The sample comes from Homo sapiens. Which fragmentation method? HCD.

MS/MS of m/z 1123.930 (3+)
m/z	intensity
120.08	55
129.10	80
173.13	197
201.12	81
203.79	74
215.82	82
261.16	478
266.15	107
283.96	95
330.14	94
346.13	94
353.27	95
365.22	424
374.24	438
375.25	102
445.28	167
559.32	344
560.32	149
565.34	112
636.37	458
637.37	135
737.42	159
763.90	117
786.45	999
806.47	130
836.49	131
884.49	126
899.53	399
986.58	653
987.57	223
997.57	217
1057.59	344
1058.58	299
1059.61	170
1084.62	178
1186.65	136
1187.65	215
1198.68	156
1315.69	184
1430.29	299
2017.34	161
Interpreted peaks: 261.16 y2 +NK, 374.24 y3 +I, 445.28 y4 +A, 559.32 y5 +N, 786.45 y7 +NL, 899.53 y8 +I, 1057.59 y10 +AS, 1186.65 y11 +E, 1315.69 y12 +E, 129.10 y1-H2O, 173.13 TV-CO internal, 201.12 TV internal, 266.15 PPA internal, 346.13 SEE internal, 365.22 VPPA internal, 120.08 immonium F
Top hit: RRTVPPAVTGITFLSGGQSEEEASINLNAINK (90%)
Formula: C145H241N43O49 | Theoretical neutral mass: 3368.7688 Da | From protein: Fructose-bisphosphate aldolase A (ALDOA, P04075) | Taxon: Homo sapiens | Neutral mass: 3368.768 Da